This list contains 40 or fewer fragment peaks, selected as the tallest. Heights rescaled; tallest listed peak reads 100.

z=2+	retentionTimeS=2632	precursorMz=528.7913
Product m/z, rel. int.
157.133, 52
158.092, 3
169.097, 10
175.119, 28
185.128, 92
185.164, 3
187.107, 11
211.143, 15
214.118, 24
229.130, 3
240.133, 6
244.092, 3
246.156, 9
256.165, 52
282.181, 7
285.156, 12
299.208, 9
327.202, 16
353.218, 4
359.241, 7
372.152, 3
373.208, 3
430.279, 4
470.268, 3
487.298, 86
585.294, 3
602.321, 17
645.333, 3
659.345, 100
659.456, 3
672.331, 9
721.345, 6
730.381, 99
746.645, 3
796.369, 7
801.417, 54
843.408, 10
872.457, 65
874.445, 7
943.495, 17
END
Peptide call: LAAAAGDGALAR
Reliability: 99%
Chemical formula: C44H77N15O15
Calculated monoisotopic mass: 1055.5724 Da
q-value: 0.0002
Residues whose order the peaks leave open: none
Explained peaks:
- 659.345: y7
- 730.381: y8
- 185.128: b2
- 487.298: y5
- 872.457: y10
- 801.417: y9
- 157.133: a2
- 256.165: b3
- 175.119: y1
- 214.118: internal AAA
- 602.321: y6
- 943.495: y11
- 327.202: b4
- 285.156: internal AAAA
- 299.208: a4
- 246.156: y2
- 359.241: y3
- 430.279: y4
- 158.092: y1-NH3
- 244.092: internal AGD
- 229.130: y2-NH3
- 470.268: y5-NH3
- 585.294: y6-NH3

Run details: Shipboard incubation experiments with natural coastal Antarctic phytoplankton communities tested whether zinc, iron and vitamin B12 limit growth. Seawater was amended with iron, zinc, B12, combinations, or the iron chelator desferrioxamine B, and the biomass was analysed by metaproteomics to detect zinc and iron stress proteins. Sample details: organism: marine phytoplankton community (marine metagenome); material: seawater particulate biomass on GFF filter; setting: coastal Antarctic surface ocean, shipboard incubation. Digest: trypsin. Data were collected on Orbitrap Fusion.